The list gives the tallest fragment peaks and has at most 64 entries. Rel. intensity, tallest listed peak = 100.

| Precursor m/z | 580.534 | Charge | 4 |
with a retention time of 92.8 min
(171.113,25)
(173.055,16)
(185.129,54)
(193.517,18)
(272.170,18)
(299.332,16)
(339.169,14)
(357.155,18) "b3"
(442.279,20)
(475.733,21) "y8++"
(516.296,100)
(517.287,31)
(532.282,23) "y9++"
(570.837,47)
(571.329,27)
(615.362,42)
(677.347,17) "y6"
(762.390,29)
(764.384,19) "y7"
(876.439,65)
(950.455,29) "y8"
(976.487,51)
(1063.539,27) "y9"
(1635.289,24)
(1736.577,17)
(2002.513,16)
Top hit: NNQITAEDGAEILWSHAANHK (0.90)
Modifications: none
Share of listed intensity explained: 20%
Protein's organism: Mus musculus
Residues the ladder does not order: N1-Q3, I4-I12, H16-K21

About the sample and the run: Taxonomy: Mus musculus. Enzyme used for proteolysis: trypsin. Instrument: Orbitrap Exploris 480; fragmentation: HCD.